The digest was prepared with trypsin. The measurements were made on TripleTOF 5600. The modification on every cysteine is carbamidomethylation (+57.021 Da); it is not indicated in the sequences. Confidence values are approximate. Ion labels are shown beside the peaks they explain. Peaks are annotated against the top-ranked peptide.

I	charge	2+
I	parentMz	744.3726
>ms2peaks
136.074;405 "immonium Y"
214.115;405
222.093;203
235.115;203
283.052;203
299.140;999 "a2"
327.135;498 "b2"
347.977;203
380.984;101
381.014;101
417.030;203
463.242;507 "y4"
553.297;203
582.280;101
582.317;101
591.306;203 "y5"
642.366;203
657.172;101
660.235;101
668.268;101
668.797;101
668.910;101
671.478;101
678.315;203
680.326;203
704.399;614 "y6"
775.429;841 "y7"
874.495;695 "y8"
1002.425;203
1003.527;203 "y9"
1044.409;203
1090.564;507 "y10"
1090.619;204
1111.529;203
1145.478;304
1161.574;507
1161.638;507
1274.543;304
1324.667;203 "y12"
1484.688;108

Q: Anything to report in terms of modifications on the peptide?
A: No, none.

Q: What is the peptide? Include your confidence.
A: YYASEVAIQTTNK
Posterior probability: 99%
Lower-ranked matches: none in contention

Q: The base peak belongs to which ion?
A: Peak at m/z 299.140, assigned a2: the first 2 residues (YY), charge 1+, minus CO.

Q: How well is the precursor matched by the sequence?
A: Calculation gives m/z 744.3725, hence an error of +0.2 ppm.

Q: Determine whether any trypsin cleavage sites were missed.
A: No.

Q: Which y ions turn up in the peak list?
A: y4, y5, y6, y7, y8, y9, y10 and y12.